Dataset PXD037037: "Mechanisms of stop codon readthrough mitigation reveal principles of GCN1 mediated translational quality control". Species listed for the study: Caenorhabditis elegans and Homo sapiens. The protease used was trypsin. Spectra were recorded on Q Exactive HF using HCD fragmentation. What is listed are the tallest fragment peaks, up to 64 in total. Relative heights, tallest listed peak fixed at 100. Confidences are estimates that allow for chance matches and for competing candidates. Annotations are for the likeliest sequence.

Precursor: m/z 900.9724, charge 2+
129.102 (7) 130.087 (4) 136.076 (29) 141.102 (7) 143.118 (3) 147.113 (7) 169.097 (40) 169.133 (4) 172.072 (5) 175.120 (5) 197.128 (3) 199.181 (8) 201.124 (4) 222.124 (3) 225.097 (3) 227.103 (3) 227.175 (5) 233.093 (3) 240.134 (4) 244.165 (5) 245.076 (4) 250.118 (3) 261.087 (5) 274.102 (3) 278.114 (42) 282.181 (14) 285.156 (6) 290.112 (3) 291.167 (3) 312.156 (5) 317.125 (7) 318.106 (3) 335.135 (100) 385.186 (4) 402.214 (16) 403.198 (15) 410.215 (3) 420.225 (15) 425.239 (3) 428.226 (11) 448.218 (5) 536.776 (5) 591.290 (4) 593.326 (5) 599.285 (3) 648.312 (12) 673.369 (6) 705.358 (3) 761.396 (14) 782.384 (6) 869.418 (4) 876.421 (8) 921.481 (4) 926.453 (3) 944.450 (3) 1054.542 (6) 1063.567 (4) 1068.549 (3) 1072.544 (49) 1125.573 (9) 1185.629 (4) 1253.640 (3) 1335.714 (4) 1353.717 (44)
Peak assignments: 147.113 -> y1 | 291.167 -> y3 | 428.226 -> y4 | 591.290 -> y5 | 648.312 -> y6 | 761.396 -> y7 | 876.421 -> y8 | 1072.544 -> y10 | 536.776 -> y10²⁺ | 1185.629 -> y11 | 1353.717 -> y13 | 278.114 -> b2 | 335.135 -> b3 | 448.218 -> b4 | 129.102 -> y1-H2O | 130.087 -> y1-NH3 | 410.215 -> y4-H2O | 1054.542 -> y10-H2O | 1335.714 -> y13-H2O | 261.087 -> b2-NH3 | 317.125 -> b3-H2O | 318.106 -> b3-NH3 | 599.285 -> b6-NH3 | 250.118 -> a2 | 420.225 -> a4 | 141.102 -> internal PA-CO | 169.097 -> internal PA | 169.133 -> internal PV-CO | 172.072 -> internal NG | 197.128 -> internal PV | 225.097 -> internal HS | 282.181 -> internal IPA | 285.156 -> internal NGI | 312.156 -> internal PVD | 425.239 -> internal IPVD | 136.076 -> imm(Y)
Peptide call: YNGIPAIPVDIGYHSGK (secure)
PTMs: none | Monoisotopic mass: 1799.9206 Da | Mass error: +5.3 ppm | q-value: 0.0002 | Species: Caenorhabditis elegans | Observed mass: 1799.930 Da | Stretches of unproven order: Y1-N2, P5-A6, P8-V9, S15-G16
Likely also present: SADEFQGFTFPQTATR, 2+, precursor 901.92. Ions: 175.120 -> y1 | 274.102 -> b3 | 921.481 -> y8 | 1068.549 -> y9 | 1125.573 -> y10